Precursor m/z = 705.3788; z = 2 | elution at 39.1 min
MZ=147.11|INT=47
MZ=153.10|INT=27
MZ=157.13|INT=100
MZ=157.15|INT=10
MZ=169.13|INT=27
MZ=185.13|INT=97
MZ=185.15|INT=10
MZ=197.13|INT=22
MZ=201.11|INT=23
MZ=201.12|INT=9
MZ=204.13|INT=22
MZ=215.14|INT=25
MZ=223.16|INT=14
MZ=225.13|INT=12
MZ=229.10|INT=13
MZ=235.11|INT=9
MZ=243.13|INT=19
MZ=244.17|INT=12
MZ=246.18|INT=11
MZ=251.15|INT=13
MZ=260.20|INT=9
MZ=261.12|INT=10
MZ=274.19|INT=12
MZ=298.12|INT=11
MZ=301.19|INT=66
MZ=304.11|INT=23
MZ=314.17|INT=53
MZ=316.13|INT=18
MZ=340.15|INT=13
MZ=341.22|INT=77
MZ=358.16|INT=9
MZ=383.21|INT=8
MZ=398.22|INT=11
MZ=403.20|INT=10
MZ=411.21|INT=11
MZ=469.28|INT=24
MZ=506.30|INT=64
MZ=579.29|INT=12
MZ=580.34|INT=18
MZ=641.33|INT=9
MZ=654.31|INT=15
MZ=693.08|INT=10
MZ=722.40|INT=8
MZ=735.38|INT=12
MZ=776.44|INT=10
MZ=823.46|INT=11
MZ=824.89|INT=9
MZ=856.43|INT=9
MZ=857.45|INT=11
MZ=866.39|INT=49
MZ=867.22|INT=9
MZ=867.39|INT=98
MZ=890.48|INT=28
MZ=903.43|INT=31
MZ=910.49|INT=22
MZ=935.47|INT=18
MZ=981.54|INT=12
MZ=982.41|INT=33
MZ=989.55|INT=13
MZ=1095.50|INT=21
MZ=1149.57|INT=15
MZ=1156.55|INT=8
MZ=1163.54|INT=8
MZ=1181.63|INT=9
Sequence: PMSLASGSVPAAPPK
P(correct): 0.98
Other contenders: none
Calculated mass: 1408.7384 Da | Mass error: +3.3 ppm | Bond coverage: 9 of 14 | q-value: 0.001 | Source protein: Microtubule-associated protein 4 (MAP4, P36225) | Protein's organism: Bos taurus | Measured neutral mass: 1408.743 Da | Order not fixed by the main ion series: P1-M2, G7-V9, P10-A12
Ions assigned: {"147.11": "y1", "244.17": "y2", "341.22": "y3", "580.34": "y6", "823.46": "y9", "910.49": "y10", "981.54": "y11", "229.10": "b2", "316.13": "b3", "298.12": "b3-H2O", "411.21": "b4-H2O", "201.11": "a2"}

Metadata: The sample analysed here came from Bos taurus. Experimental condition: material: anterior pituitary; time: 21 weeks of age. The enzyme used for digestion was trypsin. MS/MS on Q Exactive HF, fragmentation by HCD.